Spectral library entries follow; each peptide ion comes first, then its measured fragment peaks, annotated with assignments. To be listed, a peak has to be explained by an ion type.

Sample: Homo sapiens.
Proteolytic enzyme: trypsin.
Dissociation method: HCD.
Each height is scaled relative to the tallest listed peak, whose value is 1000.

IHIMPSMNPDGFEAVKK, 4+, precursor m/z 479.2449
110.071 : 150 H immonium
120.081 : 315 F immonium
129.102 : 698 y1-H2O+
130.086 : 137 y1-NH3+
147.112 : 291 y1+
167.081 : 51 internal PS-H2O
185.091 : 193 internal PS
213.087 : 207 internal PD
223.156 : 56 y4++
246.089 : 94 internal MN
251.150 : 663 b2+
270.108 : 144 internal PDG
275.207 : 199 y2+
330.846 : 153 y9+++
364.233 : 1000 b3+
374.276 : 83 y3+
389.725 : 96 y7++
430.173 : 50 internal PSMN
445.312 : 203 y4+
447.239 : 147 y8++
486.759 : 167 y9-H2O++
495.273 : 607 b4+
495.765 : 916 y9++
544.274 : 89 y10-NH3++
552.787 : 110 y10++
574.351 : 210 y5+
617.257 : 131 internal PDGFEA
661.348 : 345 b6-H2O+
679.358 : 329 b6+
778.442 : 345 y7+
792.382 : 51 b7-H2O+
810.398 : 130 b7+
893.474 : 248 y8+
990.519 : 193 y9+
Assignment confidence: 99%

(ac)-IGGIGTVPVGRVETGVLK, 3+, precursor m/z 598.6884
128.107 : 624 a1+
129.102 : 96 y1-H2O+
130.086 : 99 y1-NH3+
147.113 : 208 y1+
185.129 : 99 a2+
195.114 : 109 b2-H2O+
213.123 : 167 b2+
260.197 : 181 y2+
270.145 : 405 b3+
577.846 : 433 y11++
627.387 : 91 y12++
677.910 : 104 y13++
678.412 : 108 y13++ M+1
697.909 : 116 y14-NH3++
706.416 : 1000 y14++
791.469 : 260 y16++
819.977 : 274 y17++
1154.695 : 330 y11+
Assignment confidence: 99%

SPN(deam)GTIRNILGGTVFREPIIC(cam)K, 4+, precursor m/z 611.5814
120.081 : 66 F immonium
129.103 : 87 y1-H2O+
130.087 : 103 y1-NH3+
133.043 : 104 C(cam) immonium
147.113 : 157 y1+
157.097 : 560 a2+
185.092 : 254 b2+
213.088 : 106 internal PN(deam)
227.176 : 36 internal IL
289.136 : 53 y2-H2O+
307.144 : 362 y2+
420.232 : 98 y3+
589.826 : 633 y21++++
590.076 : 724 y21++++ M+1
607.334 : 34 precursor-NH3++++
630.368 : 53 y5+
688.872 : 211 y12++
696.398 : 78 y18+++
715.407 : 279 y19+++
745.421 : 118 y13++
753.748 : 1000 y20+++
786.100 : 115 y21+++
786.432 : 208 y21+++ M+1
858.980 : 53 y15++
Assignment confidence: 95%

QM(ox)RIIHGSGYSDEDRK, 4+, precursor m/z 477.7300
102.055 : 346 E immonium
110.071 : 580 H immonium
129.102 : 385 y1-H2O+
130.085 : 229 y1-NH3+
136.076 : 1000 Y immonium
147.113 : 306 y1+
152.111 : 334 y2++
265.139 : 367 y4-H2O++
274.146 : 287 y4++
331.657 : 264 y5++
375.175 : 258 y6++
398.215 : 181 b6++
417.517 : 139 y11+++
418.241 : 433 y3+
461.736 : 374 b8-NH3++
473.229 : 245 precursor-H2O++++
473.475 : 342 precursor-NH3++++
489.750 : 260 b9-H2O++
490.244 : 359 b9-NH3++
498.755 : 875 b9++
529.269 : 249 y4-H2O+
547.282 : 501 y4+
557.247 : 237 y10++
571.778 : 154 b10-NH3++
580.286 : 348 b10++
594.368 : 171 b5-CH4SO+
615.292 : 153 b11-NH3++
623.807 : 300 b11++
625.773 : 408 y11++
644.301 : 150 y5-H2O+
658.368 : 295 b5+
662.306 : 539 y5+
672.308 : 225 b12-H2O++
681.318 : 207 b12++
749.345 : 463 y6+
Assignment confidence: 98%